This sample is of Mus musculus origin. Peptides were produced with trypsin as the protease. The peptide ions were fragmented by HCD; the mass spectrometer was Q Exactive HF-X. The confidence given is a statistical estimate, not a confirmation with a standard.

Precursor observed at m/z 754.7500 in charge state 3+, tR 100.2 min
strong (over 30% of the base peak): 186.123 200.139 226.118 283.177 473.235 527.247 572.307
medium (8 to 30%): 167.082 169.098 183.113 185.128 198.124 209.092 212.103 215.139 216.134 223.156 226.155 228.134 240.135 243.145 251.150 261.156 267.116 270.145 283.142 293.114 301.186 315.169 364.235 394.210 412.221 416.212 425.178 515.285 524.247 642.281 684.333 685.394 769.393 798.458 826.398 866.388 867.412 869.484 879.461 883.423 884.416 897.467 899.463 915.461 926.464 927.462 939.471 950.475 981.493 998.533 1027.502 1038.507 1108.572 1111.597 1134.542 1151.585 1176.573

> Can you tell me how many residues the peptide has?
Residues: 23.

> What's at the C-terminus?
K, that is, lysine.

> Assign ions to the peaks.
186.12 = y2-H2O; 243.15 = y3-H2O; 261.16 = y3; 270.15 = b3-H2O; 416.21 = b4; 473.24 = y5; 515.29 = b5; 524.25 = internal-PSPANG; 572.31 = y6; 685.39 = y7; 798.46 = y8; 981.49 = b10; 998.53 = y10; 1038.51 = b11; 1151.59 = b12

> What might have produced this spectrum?
- TSVQVPSPANGIIEALLVPDGGK: 0.99

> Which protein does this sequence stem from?
Dihydrolipoyllysine-residue succinyltransferase component of 2-oxoglutarate dehydrogenase complex, mitochondrial (Dlst, Q9D2G2), residues 112 to 134.

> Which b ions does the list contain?
b4, b5, b10, b11 and b12.